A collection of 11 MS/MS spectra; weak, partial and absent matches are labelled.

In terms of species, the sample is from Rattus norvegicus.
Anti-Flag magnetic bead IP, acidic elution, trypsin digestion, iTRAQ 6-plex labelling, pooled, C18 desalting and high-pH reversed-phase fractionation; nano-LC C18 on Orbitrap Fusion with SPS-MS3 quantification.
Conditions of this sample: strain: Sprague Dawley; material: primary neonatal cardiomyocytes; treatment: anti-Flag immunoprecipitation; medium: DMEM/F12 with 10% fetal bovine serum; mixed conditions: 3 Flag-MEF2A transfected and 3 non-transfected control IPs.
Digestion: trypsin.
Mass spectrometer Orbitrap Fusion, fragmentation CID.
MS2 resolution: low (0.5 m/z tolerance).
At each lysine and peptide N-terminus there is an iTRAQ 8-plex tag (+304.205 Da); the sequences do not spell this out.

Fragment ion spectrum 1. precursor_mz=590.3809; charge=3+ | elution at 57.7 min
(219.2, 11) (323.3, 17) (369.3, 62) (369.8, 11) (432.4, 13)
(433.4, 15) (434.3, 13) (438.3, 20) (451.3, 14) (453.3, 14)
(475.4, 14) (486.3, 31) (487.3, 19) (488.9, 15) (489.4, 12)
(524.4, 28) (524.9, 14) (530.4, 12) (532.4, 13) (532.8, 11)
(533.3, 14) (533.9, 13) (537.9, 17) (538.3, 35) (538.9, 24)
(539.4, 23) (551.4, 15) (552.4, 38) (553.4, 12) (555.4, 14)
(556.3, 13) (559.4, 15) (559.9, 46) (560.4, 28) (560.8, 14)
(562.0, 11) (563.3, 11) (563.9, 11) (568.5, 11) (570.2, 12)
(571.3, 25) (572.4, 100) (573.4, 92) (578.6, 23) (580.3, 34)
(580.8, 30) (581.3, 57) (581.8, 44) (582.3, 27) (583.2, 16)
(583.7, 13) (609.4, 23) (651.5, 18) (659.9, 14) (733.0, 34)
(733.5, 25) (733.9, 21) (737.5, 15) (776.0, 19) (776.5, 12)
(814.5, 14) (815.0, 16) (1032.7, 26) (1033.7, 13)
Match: KPAAAAVTK
Reliability: 99%
Modifications: only the fixed ones | Intensity explained: 23%
Peak labels: 369.3 (b1^2+); 559.9 (b6^2+); 552.4 (y2); 524.4 (b5^2+); 1032.7 (y8); 609.4 (b7^2+); 651.5 (y3); 488.9 (b4^2+); 737.5 (b1); 453.3 (b3^2+); 659.9 (b8^2+); 451.3 (y1); 1033.7 (y8 13C); 553.4 (y2 13C)

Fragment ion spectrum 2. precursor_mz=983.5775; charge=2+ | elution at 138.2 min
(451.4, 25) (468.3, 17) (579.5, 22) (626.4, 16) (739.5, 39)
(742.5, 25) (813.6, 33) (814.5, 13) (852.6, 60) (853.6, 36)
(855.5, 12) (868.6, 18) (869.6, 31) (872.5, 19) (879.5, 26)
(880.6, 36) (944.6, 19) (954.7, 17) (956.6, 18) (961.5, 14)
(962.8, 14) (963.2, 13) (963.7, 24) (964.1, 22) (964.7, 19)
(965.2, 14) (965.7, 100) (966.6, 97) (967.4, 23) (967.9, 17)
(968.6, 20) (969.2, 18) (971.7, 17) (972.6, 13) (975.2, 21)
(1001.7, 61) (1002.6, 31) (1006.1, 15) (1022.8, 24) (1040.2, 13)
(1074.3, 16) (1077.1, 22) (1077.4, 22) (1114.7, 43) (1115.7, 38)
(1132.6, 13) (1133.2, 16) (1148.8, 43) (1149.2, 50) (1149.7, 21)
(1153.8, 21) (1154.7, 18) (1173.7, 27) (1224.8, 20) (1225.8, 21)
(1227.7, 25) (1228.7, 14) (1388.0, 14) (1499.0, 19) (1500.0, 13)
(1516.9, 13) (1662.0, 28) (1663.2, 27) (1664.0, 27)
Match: YSALILGMAYGAK
Reliability: 99%
Modifications: only the fixed ones | Intensity explained: 45%
Peak labels: 965.7 (b6); 1001.7 (y7); 852.6 (b5); 1114.7 (y8); 739.5 (b4); 1115.7 (y8 13C); 853.6 (b5 13C); 813.6 (y5); 1002.6 (y7 13C); 451.4 (y1); 742.5 (y4); 1227.7 (y9); 1022.8 (b7); 579.5 (y3); 1153.8 (b8); 1224.8 (b9); 944.6 (y6); 1499.0 (y12); 1154.7 (b8 13C); 468.3 (b1); 626.4 (b3); 1388.0 (b10); 1228.7 (y9 13C); 1500.0 (y12 13C); 814.5 (y5 13C)

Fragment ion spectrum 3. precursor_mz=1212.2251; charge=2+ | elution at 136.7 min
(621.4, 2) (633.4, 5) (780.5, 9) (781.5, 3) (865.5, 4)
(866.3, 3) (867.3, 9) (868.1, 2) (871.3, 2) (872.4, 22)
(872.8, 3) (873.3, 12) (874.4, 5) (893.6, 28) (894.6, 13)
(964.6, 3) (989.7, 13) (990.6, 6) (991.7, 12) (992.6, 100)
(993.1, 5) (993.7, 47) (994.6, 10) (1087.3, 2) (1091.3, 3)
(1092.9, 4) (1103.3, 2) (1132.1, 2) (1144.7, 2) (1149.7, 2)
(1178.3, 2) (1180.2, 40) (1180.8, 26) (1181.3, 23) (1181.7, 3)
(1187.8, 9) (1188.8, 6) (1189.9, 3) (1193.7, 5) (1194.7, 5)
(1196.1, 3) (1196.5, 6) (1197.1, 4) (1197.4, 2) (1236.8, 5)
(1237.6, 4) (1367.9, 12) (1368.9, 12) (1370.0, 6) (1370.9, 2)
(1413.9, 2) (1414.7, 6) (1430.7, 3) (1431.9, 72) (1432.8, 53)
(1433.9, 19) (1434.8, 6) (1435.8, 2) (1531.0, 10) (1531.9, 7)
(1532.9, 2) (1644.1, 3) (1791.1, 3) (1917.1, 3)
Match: GISAFLVPM(ox)PTPGLTLGK
Reliability: 90%
Modifications: oxidation on M9 | Intensity explained: 52%
Peak labels: 992.6 (b7); 1431.9 (y11); 1432.8 (y11 13C); 893.6 (b6); 894.6 (b6 13C); 989.7 (y7); 1531.0 (y12); 1187.8 (y9); 780.5 (b5); 1531.9 (b12); 1434.8 (b11); 1188.8 (y9 13C); 990.6 (y7 13C); 1236.8 (b9); 633.4 (b4); 1237.6 (b9 13C); 964.6 (a7); 1791.1 (y14); 781.5 (b5 13C); 1644.1 (y13); 1413.9 (y11-H2O); 621.4 (y3); 1532.9 (b12 13C); 1435.8 (b11 13C)

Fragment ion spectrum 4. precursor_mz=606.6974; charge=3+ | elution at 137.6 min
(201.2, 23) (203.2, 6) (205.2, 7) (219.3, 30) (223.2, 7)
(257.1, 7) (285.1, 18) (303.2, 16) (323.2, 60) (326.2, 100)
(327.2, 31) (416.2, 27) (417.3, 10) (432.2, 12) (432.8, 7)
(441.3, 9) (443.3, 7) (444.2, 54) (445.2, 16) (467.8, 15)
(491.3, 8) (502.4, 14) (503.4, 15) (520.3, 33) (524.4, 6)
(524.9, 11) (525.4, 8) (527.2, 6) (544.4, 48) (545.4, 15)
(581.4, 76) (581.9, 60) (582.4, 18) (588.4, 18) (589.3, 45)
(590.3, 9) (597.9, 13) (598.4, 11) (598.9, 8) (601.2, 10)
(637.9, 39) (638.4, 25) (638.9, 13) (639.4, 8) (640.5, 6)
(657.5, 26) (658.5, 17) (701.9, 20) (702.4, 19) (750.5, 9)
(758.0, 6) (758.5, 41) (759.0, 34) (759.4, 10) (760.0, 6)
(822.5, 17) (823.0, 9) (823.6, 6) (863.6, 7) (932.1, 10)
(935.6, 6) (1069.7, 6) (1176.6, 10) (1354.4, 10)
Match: AGVM(ox)ALANLLQIQR
Reliability: 90%
Modifications: oxidation on M4 | Intensity explained: 32%
Peak labels: 581.4 (b9^2+); 544.4 (y4); 758.5 (b12^2+); 637.9 (b10^2+); 416.2 (y3); 657.5 (y5); 701.9 (b11^2+); 285.1 (y2-H2O); 822.5 (b13^2+); 303.2 (y2); 545.4 (y4 13C); 467.8 (b7^2+); 524.9 (b8^2+); 417.3 (y3 13C); 750.5 (b5); 863.6 (b6); 527.2 (y4-NH3)

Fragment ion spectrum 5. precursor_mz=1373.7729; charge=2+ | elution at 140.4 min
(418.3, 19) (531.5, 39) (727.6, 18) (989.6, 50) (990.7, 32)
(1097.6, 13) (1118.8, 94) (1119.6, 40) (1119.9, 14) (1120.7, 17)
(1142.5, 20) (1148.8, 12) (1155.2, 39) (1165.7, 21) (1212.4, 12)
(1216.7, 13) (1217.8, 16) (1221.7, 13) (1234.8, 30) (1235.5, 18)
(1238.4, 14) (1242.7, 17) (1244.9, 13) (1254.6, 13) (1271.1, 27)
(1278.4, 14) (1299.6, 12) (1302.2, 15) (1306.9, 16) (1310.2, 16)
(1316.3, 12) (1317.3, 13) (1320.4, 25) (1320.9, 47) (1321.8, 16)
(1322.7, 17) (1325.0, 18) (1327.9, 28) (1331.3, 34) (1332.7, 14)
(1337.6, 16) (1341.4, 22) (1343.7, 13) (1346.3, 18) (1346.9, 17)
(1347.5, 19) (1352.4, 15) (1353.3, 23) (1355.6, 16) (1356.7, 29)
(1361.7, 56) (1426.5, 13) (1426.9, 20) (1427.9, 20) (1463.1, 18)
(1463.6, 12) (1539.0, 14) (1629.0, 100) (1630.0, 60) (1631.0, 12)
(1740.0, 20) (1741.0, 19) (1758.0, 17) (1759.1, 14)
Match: ILPVFDEPPNPTNVEESLK
Reliability: 90%
Modifications: only the fixed ones | Intensity explained: 41%
Peak labels: 1629.0 (y12); 1118.8 (b7); 1630.0 (y12 13C); 989.6 (b6); 1320.9 (y9); 1119.6 (b7 13C); 531.5 (b2); 990.7 (b6 13C); 1740.0 (y13-H2O); 1427.9 (b10 13C); 1426.9 (b10); 418.3 (b1); 727.6 (b4); 1758.0 (y13); 1321.8 (y9 13C); 1759.1 (y13 13C)

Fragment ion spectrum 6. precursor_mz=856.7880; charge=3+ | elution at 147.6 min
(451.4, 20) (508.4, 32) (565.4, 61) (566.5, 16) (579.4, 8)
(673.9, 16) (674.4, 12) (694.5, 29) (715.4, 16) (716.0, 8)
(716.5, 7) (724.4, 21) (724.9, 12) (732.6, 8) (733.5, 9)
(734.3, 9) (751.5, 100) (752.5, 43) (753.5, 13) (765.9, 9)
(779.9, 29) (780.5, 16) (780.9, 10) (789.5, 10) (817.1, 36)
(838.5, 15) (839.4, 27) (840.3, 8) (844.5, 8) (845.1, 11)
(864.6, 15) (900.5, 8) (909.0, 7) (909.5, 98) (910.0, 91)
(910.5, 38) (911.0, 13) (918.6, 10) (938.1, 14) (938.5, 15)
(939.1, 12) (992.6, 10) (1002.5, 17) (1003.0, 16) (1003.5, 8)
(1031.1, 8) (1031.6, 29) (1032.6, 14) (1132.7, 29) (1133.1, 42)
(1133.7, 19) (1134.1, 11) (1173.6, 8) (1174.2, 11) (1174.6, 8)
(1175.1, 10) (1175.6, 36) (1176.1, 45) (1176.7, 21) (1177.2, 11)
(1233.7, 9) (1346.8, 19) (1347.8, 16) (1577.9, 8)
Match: NLQEEISDLTEQLGEGGK
Reliability: 99%
Modifications: only the fixed ones | Intensity explained: 52%
Peak labels: 751.5 (y5); 909.5 (b13^2+); 565.4 (y3); 752.5 (y5 13C); 817.1 (y13-H2O^2+); 508.4 (y2); 1031.6 (b6); 779.9 (b11-H2O^2+); 694.5 (y4); 724.4 (b10^2+); 451.4 (y1); 1346.8 (b9); 1002.5 (b15^2+); 673.9 (b9^2+); 566.5 (y3 13C); 715.4 (b10-H2O^2+); 1347.8 (b9 13C); 864.6 (y6); 938.1 (b14^2+); 1032.6 (b6 13C); 992.6 (y7); 789.5 (b4); 918.6 (b5); 1233.7 (b8); 733.5 (y5-H2O); 900.5 (b5-H2O or b13-H2O^2+); 1031.1 (b16^2+)

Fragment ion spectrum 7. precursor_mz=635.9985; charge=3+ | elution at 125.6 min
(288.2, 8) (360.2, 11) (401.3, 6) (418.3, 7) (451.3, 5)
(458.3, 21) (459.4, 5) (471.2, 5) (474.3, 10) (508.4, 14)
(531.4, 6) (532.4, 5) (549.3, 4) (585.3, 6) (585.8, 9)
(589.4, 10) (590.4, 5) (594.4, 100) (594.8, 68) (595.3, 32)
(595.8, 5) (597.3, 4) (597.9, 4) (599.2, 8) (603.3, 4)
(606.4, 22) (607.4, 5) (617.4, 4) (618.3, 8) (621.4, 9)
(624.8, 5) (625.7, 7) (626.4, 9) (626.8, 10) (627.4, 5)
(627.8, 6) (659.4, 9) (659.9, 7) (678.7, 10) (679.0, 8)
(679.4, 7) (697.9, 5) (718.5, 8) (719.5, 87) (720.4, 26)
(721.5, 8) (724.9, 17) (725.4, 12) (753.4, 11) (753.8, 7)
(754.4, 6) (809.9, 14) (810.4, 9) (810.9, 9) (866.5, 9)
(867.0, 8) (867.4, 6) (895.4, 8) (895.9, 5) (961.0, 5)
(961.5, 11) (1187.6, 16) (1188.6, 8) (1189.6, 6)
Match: IMGIPEDEQMGLLR
Reliability: 99%
Modifications: only the fixed ones | Intensity explained: 54%
Peak labels: 594.4 (y10^2+); 719.5 (b4); 720.4 (b4 13C); 606.4 (b3); 458.3 (y4); 724.9 (b10^2+); 1187.6 (y10); 809.9 (b12^2+); 360.2 (b4^2+); 753.4 (b11^2+); 961.5 (y8); 589.4 (y5); 659.4 (b9^2+); 866.5 (b13^2+); 1188.6 (y10 13C); 288.2 (y2); 418.3 (b1); 679.4 (y12^2+); 401.3 (y3); 531.4 (b2-H2O); 585.3 (y10-H2O^2+); 607.4 (b3 13C); 590.4 (y5 13C); 459.4 (y4 13C); 549.3 (b2)

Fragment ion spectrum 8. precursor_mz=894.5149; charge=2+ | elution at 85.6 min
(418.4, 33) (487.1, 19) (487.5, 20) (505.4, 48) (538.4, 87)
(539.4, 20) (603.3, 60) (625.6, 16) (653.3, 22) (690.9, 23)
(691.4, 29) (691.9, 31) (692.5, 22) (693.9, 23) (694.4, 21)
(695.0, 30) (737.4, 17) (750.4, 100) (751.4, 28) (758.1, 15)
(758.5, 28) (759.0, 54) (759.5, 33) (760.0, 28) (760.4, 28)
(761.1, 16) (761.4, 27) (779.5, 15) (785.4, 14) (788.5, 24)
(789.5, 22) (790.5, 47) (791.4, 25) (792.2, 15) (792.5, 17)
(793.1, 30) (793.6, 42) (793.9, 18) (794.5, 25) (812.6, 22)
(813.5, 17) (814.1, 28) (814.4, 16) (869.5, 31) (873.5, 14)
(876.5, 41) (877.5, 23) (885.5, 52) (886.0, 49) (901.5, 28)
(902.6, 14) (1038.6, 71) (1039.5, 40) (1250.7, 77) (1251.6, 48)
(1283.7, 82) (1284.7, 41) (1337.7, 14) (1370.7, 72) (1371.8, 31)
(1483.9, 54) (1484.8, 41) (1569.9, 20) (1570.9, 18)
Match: LSPWIHPDSK
Reliability: 99%
Modifications: only the fixed ones | Intensity explained: 45%
Peak labels: 750.4 (y4); 538.4 (y2); 1283.7 (y8); 1250.7 (b8); 1370.7 (y9); 1038.6 (b6); 885.5 (parent-H2O^2+); 1251.6 (b8 13C); 505.4 (b2); 1284.7 (y8 13C); 1039.5 (b6 13C); 418.4 (b1); 1371.8 (y9 13C); 751.4 (y4 13C); 901.5 (b5); 788.5 (b4); 653.3 (y3); 487.5 (b2-H2O); 539.4 (y2 13C); 1337.7 (b9); 902.6 (b5 13C)

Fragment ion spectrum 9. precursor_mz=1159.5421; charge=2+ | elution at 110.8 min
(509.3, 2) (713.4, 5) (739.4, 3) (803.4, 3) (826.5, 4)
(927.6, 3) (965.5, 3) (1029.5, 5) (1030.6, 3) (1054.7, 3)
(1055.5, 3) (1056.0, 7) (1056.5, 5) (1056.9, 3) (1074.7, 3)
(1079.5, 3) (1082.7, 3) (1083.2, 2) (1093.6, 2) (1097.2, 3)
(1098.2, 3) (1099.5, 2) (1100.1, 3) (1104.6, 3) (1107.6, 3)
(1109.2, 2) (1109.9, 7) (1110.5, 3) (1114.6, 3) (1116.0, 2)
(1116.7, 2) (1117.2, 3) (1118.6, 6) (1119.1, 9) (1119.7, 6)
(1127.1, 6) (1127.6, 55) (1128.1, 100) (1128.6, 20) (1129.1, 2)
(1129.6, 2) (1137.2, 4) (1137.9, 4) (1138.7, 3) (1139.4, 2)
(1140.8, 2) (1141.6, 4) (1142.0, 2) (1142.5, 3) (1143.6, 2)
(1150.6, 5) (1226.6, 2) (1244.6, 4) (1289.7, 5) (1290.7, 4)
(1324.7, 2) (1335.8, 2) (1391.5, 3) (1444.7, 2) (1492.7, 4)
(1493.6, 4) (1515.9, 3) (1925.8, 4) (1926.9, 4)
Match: GFGFITFTNPEHASDAM(ox)R
Reliability: 90%
Modifications: oxidation on M17 | Intensity explained: 17%
Peak labels: 1289.7 (b9); 713.4 (b4); 1029.5 (y9); 1150.6 (parent-H2O^2+); 1290.7 (b9 13C); 1926.9 (b15 13C); 1493.6 (y13 13C); 826.5 (b5); 1925.8 (b15); 1244.6 (y11); 1492.7 (y13); 1074.7 (b7); 1515.9 (b11); 803.4 (y7); 927.6 (b6); 1030.6 (y9 13C); 1226.6 (y11-H2O); 509.3 (b2)

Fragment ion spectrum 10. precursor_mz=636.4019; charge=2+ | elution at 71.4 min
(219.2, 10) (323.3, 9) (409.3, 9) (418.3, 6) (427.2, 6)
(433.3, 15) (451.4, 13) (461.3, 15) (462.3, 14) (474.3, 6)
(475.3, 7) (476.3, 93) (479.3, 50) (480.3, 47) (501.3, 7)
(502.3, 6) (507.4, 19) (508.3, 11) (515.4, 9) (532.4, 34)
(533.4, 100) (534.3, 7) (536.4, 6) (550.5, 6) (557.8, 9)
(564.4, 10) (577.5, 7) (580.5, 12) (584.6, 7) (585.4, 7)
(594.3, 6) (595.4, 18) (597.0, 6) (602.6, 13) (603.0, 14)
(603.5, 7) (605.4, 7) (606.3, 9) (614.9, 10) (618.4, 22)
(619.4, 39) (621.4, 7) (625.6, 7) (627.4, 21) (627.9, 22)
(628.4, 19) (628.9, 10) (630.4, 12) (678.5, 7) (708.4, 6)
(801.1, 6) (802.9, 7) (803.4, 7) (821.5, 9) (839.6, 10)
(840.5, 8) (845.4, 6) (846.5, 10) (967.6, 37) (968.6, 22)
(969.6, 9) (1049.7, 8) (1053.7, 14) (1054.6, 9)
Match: unknown

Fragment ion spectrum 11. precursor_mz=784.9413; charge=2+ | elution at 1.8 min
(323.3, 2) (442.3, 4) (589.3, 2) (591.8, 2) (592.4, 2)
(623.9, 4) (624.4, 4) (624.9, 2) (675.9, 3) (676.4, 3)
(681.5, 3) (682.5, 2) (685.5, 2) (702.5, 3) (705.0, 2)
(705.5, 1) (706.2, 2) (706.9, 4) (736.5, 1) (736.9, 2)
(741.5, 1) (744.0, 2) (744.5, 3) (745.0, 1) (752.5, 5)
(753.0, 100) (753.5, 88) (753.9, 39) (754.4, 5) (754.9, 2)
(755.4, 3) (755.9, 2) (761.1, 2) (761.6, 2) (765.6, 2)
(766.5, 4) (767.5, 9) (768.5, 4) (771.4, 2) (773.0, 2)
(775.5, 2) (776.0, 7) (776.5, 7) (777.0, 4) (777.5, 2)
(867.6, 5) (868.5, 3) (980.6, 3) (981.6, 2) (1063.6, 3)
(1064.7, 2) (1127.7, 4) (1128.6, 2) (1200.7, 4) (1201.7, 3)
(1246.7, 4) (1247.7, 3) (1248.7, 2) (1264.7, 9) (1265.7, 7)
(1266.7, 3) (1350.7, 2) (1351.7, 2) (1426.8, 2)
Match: unknown